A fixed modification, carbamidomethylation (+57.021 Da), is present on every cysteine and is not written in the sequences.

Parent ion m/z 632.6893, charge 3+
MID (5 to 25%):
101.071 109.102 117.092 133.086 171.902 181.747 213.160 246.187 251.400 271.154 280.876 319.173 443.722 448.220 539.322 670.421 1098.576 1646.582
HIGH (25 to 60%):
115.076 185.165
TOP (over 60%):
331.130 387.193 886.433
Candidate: LVSGSILQLVPNNLESGR
Confidence: 0.90
Error: -0.8 ppm
Backbone bonds with an ion: 6 of 17
Fragment annotation:
101.071,Imm-Q
185.165,a2
213.160,b2
319.173,y3
443.722,y8++
448.220,y4
539.322,b6-H2O
670.421,b7
886.433,y8
1098.576,y10

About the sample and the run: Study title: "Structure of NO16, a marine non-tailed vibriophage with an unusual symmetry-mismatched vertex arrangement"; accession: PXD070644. The study's record names Vibrio anguillarum and Elsinorevirus NO16. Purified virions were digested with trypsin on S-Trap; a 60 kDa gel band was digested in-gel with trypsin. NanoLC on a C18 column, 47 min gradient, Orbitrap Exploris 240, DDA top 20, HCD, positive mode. Recorded for this sample: strain: NO16; material: purified virions; extract: S-Trap trypsin digestion; genome: MH730557. The digestion used trypsin. Peptides were fragmented with HCD and the spectra were recorded on Orbitrap Exploris 240.